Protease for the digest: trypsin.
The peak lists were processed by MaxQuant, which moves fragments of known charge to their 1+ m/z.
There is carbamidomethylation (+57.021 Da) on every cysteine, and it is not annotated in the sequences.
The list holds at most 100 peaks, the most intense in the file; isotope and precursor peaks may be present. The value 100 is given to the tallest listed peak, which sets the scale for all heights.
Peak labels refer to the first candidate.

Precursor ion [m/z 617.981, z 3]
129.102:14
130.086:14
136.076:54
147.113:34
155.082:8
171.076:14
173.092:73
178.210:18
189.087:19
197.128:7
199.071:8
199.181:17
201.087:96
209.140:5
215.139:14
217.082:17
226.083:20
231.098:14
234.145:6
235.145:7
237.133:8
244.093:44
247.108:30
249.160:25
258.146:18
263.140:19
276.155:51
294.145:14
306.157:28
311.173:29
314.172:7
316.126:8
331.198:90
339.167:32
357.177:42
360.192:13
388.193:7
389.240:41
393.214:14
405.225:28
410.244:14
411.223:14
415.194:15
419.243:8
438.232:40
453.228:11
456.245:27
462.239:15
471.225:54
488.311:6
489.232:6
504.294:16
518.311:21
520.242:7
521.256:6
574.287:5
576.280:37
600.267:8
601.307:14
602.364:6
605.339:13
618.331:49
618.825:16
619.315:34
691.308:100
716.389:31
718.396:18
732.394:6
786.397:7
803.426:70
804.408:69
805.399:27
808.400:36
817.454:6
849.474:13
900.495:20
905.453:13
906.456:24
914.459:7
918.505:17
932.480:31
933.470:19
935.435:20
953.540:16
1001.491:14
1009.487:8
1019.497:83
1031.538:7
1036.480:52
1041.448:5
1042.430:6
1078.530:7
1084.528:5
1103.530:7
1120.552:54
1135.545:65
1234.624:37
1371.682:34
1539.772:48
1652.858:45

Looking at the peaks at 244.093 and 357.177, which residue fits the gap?
The observed gap, 113.084, agrees with the residue mass of leucine or isoleucine (L/I), 113.084.

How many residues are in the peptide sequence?
16 residues.

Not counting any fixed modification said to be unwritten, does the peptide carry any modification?
No, nothing to report.

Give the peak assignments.
  147.113 y1+
  276.155 y2+
  389.240 y3+
  488.311 y4+
  716.389 y6+
  803.426 y7+
  1019.497 y9+
  1120.552 y10+
  244.093 b2+
  357.177 b3+
  456.245 b4+
  732.394 b6+
  129.102 y1-H2O+
  130.086 y1-NH3+
  258.146 y2-H2O+
  786.397 y7-NH3+
  393.214 y7-H2O++
  914.459 y8-H2O+
  1001.491 y9-H2O+
  1103.530 y10-NH3+
  226.083 b2-H2O+
  339.167 b3-H2O+
  438.232 b4-H2O+
  316.126 int(SNN)
  415.194 int(SNNV)
  136.076 immonium Y

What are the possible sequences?
* ENIVYLTSESNNVIEK - 99%

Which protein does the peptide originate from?
tRNA (guanine(9)-N(1))-methyltransferase (LOC113504605, A0A7E5WR24, Trichoplusia ni), residues 190 to 205.

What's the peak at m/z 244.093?
The peak at m/z 244.093 comes from b2+, that is, the first 2 residues (EN), charge 1+.